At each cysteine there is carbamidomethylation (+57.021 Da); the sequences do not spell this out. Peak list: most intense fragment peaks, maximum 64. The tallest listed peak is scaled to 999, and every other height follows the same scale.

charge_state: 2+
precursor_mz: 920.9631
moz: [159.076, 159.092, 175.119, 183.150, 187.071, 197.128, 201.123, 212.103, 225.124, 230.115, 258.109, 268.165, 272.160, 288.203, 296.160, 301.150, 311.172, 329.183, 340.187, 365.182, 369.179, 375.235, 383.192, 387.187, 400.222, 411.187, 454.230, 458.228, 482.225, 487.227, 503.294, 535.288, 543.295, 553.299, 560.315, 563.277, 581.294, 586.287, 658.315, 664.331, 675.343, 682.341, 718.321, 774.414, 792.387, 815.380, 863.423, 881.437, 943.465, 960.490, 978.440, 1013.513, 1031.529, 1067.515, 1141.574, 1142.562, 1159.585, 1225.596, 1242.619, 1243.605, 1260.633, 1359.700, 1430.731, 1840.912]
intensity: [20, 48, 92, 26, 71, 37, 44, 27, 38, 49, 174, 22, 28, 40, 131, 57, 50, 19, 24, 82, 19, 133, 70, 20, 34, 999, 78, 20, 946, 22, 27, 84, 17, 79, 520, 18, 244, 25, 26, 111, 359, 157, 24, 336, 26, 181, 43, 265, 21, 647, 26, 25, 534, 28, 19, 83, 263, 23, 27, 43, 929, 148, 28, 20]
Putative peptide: (-17.03)-QIADAVTQAWVDGQSLR
Chance of being right: 99%
Elemental formula: C80H125N23O27
Calculated monoisotopic mass: 1839.9115 Da
Precursor error: +0.1 ppm
Share of listed intensity explained: 94%
Bond coverage: 15 of 16
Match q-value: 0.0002
Protein match: 2-methylcitrate dehydratase (BJF96_g2547, A0A444RX95)
Taxon: Verticillium dahliae
Order not shown by the fragments: Q1-I2
Assigned peaks: 159.076 [AD-CO internal], 159.092 [imm. W], 175.119 [y1], 187.071 [AD internal], 197.128 [a2], 201.123 [VT internal], 212.103 [TQ-H2O internal], 225.124 [b2], 230.115 [TQ internal], 258.109 [ADA internal], 268.165 [a3], 272.160 [AVT internal], 288.203 [y2], 296.160 [b3], 301.150 [TQA internal], 311.172 [VTQ-H2O internal], 329.183 [VTQ internal], 375.235 [y3], 383.192 [a4], 387.187 [DAVT internal], 400.222 [AVTQ internal], 411.187 [b4], 454.230 [a5], 482.225 [b5], 487.227 [TQAW internal], 503.294 [y4], 553.299 [a6], 560.315 [y5], 563.277 [b6-H2O], 581.294 [b6], 658.315 [y6-NH3], 664.331 [b7-H2O], 675.343 [y6], 682.341 [b7], 774.414 [y7], 792.387 [b8-H2O], 863.423 [b9-H2O], 881.437 [b9], 943.465 [y8-NH3], 960.490 [y8], 1013.513 [y9-H2O], 1031.529 [y9], 1067.515 [b10], 1141.574 [y10-H2O], 1142.562 [y10-NH3], 1159.585 [y10], 1242.619 [y11-H2O], 1243.605 [y11-NH3], 1260.633 [y11], 1359.700 [y12], 1430.731 [y13], 1840.912 [parent]

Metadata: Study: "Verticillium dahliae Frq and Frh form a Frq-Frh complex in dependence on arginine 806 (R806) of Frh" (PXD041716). The sample originates from Verticillium dahliae JR2. Sample conditions: strain: JR2; material: mycelium; medium: simulated xylem medium; time: 2 days; extract: GFP pull-down eluate. Digested with trypsin. MS used: Q Exactive HF. Peaks come from MaxQuant's processed lists, in which most multiply charged fragments are given as 1+.